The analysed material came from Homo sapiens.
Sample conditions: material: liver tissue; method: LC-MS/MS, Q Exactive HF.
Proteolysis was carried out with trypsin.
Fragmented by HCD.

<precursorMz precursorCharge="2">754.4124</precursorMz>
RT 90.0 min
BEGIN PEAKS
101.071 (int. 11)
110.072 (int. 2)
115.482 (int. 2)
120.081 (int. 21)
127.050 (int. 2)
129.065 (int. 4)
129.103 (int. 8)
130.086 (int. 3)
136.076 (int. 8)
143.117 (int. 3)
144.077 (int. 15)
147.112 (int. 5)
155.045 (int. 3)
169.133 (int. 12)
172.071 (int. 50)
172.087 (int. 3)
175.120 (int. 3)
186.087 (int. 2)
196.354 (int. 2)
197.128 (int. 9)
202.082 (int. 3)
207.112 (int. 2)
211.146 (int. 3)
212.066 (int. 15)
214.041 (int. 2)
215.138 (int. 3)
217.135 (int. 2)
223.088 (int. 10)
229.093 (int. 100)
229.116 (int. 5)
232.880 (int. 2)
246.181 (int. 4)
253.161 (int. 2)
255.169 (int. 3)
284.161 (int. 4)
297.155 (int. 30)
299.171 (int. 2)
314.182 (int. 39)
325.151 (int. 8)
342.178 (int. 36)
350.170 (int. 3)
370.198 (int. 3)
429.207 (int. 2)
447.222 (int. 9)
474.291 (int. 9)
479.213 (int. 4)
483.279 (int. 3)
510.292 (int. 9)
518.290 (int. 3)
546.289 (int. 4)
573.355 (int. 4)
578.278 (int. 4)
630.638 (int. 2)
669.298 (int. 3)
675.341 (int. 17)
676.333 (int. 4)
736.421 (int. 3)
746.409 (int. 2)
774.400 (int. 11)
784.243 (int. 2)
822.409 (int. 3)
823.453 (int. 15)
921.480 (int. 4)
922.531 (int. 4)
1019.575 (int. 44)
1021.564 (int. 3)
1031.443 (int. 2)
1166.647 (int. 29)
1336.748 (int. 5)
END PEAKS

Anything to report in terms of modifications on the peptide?
Yes; carbamylation on the N-terminus.

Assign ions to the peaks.
147.112 [y1 +K]; 246.181 [y2 +V]; 474.291 [y4 +EV]; 573.355 [y5 +V]; 736.421 [y6 +Y]; 823.453 [y7 +S]; 922.531 [y8 +V]; 1019.575 [y9 +P]; 510.292 [y9 2+]; 1166.647 [y10 +F]; 1336.748 [y12 +GI]; 172.071 [b1 +(carb)-Q]; 229.093 [b2 +G]; 342.178 [b3 +I]; 129.103 [y1-H2O]; 130.086 [y1-NH3]; 212.066 [b2-NH3]; 325.151 [b3-NH3]; 144.077 [a1]; 314.182 [a3]; 169.133 [int(PV-CO)]; 197.128 [int(PV)]; 229.116 [int(VE)]; 284.161 [int(PVS)]; 350.170 [int(VSY)]; 447.222 [int(PVSY)]; 479.213 [int(SYVE)]; 546.289 [int(PVSYV)]; 101.071 [immonium Q]; 120.081 [immonium F]; 136.076 [immonium Y]

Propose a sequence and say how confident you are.
(carb)-QGIFPVSYVEVVK, 99%